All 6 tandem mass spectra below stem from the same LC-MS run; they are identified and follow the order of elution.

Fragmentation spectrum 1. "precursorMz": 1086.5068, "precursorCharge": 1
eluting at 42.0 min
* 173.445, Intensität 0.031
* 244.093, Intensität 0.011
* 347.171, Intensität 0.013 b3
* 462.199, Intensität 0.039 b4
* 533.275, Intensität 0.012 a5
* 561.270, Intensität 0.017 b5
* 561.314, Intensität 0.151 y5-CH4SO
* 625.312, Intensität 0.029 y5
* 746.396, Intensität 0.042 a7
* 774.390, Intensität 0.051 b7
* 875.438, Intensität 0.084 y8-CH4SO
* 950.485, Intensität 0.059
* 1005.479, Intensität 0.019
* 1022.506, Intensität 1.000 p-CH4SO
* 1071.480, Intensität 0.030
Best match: FAQDVGRM[+15.9949]F 0.90
Explained intensity: 91%
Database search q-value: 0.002

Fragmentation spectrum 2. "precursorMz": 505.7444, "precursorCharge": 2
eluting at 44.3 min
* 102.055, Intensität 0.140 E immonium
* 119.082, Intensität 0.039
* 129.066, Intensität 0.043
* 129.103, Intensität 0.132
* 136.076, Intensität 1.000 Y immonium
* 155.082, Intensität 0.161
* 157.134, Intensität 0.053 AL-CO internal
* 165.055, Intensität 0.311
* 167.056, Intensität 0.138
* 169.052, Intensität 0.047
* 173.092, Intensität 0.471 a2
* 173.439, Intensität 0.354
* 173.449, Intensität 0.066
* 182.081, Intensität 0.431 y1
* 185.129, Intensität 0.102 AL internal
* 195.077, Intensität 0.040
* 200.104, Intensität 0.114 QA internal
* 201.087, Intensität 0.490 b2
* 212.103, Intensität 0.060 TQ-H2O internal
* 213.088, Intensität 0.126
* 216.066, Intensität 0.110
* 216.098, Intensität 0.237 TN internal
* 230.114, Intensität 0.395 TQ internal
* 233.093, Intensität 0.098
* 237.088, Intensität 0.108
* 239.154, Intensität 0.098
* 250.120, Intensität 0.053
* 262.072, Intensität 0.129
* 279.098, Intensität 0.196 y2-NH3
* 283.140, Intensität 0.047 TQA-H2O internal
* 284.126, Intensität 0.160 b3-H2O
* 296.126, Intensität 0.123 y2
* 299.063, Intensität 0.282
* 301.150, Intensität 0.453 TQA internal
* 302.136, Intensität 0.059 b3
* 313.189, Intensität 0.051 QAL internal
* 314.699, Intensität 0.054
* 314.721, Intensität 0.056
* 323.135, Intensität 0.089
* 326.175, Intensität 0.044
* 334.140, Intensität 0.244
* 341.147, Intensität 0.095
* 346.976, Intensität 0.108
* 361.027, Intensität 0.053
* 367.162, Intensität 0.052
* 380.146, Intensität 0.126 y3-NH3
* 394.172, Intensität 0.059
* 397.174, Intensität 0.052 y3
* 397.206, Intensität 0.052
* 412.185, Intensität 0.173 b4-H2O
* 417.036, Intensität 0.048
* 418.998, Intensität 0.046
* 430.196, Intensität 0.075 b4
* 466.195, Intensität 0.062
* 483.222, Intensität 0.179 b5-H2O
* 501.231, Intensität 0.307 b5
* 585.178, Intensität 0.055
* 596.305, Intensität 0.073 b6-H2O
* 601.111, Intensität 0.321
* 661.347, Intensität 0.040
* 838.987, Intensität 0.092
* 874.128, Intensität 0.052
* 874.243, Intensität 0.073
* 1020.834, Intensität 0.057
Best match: AETQALTNY 0.99
Explained intensity: 58%
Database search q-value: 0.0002

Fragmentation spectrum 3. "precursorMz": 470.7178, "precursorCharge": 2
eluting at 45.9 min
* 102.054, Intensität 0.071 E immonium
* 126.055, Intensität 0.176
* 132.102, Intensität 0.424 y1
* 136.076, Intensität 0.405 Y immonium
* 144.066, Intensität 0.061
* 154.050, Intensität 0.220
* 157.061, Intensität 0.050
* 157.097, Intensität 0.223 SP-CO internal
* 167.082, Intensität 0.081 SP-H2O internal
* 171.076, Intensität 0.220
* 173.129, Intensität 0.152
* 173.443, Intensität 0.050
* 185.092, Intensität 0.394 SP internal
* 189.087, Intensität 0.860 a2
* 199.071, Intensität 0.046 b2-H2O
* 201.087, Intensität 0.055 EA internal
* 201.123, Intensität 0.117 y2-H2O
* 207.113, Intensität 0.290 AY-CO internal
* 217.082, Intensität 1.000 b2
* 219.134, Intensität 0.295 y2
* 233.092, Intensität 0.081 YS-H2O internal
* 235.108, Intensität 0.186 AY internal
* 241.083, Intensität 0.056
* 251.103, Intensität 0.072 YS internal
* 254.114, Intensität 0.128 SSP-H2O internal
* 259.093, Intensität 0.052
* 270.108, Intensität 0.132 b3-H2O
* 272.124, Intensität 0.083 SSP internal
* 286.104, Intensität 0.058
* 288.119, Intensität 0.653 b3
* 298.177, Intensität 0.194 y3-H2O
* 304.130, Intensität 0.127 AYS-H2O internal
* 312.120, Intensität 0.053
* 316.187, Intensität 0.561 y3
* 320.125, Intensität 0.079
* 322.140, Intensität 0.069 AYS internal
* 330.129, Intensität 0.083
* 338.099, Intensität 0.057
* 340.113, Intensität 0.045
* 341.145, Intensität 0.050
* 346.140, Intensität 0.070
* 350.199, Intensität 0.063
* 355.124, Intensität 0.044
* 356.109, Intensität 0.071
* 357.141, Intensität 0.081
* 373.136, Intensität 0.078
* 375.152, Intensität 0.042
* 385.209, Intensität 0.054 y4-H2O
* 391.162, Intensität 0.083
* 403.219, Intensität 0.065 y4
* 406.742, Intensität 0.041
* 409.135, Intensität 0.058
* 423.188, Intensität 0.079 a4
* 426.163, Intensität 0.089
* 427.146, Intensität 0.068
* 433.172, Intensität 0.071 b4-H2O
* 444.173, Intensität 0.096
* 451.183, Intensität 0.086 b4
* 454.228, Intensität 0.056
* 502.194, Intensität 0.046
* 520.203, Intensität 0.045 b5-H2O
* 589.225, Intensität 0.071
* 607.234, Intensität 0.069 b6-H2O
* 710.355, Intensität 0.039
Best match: SEAYSSPSI 0.99
Explained intensity: 73%
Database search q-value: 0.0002

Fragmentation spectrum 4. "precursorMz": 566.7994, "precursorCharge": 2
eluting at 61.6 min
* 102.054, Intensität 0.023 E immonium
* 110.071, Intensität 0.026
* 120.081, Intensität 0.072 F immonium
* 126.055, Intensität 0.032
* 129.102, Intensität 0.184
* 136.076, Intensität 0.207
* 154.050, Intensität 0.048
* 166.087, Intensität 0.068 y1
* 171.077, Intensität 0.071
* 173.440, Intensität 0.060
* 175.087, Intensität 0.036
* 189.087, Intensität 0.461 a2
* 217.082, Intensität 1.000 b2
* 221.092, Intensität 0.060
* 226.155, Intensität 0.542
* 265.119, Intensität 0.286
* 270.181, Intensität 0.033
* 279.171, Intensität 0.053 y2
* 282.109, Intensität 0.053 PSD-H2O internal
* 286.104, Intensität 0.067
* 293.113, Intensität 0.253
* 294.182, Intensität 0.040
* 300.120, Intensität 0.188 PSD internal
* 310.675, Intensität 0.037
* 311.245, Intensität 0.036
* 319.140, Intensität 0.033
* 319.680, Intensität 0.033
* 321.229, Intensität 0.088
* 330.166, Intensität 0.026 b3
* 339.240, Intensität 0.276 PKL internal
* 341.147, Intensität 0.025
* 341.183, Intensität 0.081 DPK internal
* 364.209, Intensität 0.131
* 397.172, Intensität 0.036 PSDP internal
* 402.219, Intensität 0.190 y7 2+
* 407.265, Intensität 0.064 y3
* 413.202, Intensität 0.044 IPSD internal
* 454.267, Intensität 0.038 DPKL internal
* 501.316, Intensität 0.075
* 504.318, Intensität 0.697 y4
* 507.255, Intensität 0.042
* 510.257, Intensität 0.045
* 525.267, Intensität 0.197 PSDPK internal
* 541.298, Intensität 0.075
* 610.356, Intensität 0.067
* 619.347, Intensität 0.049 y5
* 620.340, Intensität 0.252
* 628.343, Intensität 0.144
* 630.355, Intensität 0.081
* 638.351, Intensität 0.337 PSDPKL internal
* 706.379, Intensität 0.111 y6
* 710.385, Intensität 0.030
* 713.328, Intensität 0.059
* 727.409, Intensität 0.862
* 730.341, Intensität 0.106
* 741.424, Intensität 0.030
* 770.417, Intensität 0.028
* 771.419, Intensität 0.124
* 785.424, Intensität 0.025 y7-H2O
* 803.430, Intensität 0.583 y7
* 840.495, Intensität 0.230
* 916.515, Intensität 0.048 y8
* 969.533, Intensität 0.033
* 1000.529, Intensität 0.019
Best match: SEIPSDPKLF 0.99
Explained intensity: 50%
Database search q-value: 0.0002

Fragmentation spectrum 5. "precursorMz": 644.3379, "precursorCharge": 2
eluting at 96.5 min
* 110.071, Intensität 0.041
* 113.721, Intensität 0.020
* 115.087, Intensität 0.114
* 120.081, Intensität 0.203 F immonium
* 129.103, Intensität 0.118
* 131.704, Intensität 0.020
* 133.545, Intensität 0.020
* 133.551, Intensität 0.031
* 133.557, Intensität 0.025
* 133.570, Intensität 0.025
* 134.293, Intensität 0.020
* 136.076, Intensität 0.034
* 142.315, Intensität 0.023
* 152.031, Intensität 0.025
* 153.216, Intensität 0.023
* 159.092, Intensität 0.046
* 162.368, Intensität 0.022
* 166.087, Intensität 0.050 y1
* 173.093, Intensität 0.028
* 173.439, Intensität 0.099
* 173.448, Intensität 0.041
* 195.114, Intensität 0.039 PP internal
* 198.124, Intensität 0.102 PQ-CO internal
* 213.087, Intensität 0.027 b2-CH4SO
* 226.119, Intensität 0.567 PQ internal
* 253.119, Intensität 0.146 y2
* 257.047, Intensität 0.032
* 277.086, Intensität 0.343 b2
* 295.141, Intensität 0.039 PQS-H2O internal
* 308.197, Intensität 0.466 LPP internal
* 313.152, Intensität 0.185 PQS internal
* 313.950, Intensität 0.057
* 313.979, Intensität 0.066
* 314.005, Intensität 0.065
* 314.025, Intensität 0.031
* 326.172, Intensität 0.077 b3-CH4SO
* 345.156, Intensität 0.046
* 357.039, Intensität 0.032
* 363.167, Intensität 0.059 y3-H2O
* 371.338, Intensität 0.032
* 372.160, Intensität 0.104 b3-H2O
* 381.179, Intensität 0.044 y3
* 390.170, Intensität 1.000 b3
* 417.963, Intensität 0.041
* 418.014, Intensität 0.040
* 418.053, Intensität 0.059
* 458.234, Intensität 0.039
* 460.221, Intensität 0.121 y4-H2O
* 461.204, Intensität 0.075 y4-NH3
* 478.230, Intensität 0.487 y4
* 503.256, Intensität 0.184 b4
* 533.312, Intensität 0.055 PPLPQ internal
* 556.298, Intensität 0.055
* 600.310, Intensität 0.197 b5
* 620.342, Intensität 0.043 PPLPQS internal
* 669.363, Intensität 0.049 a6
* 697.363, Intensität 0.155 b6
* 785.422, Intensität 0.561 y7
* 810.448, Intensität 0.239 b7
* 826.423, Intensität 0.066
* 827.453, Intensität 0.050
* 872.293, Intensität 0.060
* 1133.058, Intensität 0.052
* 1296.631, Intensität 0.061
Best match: M[+15.9949]ELLPPLPQSF 0.99
Explained intensity: 77%
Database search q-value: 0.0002

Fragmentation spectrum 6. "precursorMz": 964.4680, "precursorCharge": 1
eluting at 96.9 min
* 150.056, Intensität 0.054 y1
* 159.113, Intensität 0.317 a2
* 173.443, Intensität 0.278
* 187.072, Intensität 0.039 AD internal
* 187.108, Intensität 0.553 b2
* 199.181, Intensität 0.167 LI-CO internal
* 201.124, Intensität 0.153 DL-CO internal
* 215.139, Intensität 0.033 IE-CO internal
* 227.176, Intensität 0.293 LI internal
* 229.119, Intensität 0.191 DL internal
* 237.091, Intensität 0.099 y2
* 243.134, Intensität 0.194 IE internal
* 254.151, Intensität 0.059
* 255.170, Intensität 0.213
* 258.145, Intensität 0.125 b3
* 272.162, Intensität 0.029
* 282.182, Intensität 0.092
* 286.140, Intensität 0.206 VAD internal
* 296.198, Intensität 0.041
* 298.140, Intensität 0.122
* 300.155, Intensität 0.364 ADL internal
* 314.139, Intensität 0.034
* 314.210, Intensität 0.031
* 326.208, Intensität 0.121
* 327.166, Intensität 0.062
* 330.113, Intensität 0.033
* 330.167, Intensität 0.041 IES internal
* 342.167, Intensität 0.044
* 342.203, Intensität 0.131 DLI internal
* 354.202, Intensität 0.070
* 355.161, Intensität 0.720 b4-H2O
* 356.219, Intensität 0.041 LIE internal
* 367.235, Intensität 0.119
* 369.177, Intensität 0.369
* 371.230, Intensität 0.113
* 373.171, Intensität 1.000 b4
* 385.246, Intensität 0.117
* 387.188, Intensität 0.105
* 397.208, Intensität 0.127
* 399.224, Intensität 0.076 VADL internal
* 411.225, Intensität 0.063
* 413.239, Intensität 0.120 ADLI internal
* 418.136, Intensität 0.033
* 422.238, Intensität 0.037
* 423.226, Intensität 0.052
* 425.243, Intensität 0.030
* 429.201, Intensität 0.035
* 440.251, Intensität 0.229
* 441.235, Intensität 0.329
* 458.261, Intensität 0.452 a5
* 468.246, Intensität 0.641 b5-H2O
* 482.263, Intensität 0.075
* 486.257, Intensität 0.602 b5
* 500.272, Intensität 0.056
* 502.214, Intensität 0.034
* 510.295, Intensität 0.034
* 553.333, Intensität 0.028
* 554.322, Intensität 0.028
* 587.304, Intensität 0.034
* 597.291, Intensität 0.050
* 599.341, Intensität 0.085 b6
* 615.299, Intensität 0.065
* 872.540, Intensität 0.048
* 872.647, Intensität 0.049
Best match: SVADLIESM 0.95
Explained intensity: 66%
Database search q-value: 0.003

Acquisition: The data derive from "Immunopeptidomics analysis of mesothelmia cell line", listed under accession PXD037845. The sample under study is from Homo sapiens. Was there a digestion step? No, the peptides were measured without protease treatment. Tandem mass spectra were obtained on Orbitrap Fusion.